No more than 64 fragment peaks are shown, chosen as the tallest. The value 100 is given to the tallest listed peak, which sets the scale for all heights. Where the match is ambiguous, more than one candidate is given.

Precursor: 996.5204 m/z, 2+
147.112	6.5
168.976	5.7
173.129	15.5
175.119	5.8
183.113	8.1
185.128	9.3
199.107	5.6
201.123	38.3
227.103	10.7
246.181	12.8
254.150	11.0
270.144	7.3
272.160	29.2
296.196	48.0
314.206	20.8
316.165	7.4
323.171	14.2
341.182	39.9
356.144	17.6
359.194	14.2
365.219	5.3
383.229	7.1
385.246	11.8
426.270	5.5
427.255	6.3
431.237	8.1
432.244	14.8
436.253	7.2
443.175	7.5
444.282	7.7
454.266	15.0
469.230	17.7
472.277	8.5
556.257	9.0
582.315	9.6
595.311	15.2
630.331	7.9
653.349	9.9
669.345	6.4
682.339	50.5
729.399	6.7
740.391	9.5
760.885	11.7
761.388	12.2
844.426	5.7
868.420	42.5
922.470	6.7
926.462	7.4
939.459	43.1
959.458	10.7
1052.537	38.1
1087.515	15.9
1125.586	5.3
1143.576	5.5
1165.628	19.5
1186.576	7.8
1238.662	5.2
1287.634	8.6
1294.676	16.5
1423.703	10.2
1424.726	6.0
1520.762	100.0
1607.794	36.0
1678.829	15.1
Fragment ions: y(1) at 147.112 | y(2) at 246.181 | y(4) at 432.244 | y(5) at 595.311 | y(6) at 682.339 | y(7) at 868.420 | y(8) at 939.459 | y(9) at 1052.537 | y(10) at 1165.628 | y(11) at 1294.676 | y(12) at 1423.703 | y(13) at 1520.762 | y(13)^2+ at 760.885 | y(14) at 1607.794 | y(15) at 1678.829 | b(2) at 201.123 | b(3) at 314.206 | b(4) at 385.246 | b(5) at 472.277 | b(2)-18 at 183.113 | b(3)-18 at 296.196 | b(5)-18 at 454.266 | a(2) at 173.129 | a(5) at 444.282 | int(LA) at 185.128 | int(PE-28) at 199.107 | int(PE) at 227.103 | int(SLA-18) at 254.150 | int(SLA) at 272.160 | int(PEE) at 356.144 | int(SLAS) at 359.194 | int(EILA) at 427.255 | int(SPEE) at 443.175 | int(PEEI) at 469.230 | int(PEEIL) at 582.315 | int(PEEILA) at 653.349 | y(13)^2+ 13C at 761.388
Putative IDs:
  ISLASPEEILAWSYGEVK: very strong, 99%
Calculated monoisotopic mass: 1991.0252 Da
Precursor error: +0.5 ppm
From protein: DNA-directed RNA polymerase subunit beta' (rpoC, A1B017)
Residues: 24-41
Species: Paracoccus denitrificans

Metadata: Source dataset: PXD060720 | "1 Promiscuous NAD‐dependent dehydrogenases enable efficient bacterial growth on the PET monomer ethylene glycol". Species sampled: Paracoccus denitrificans SD1. Experimental condition: material: cells. Digestion protease: trypsin. Instrument: Orbitrap Exploris 480 (fragmentation by HCD).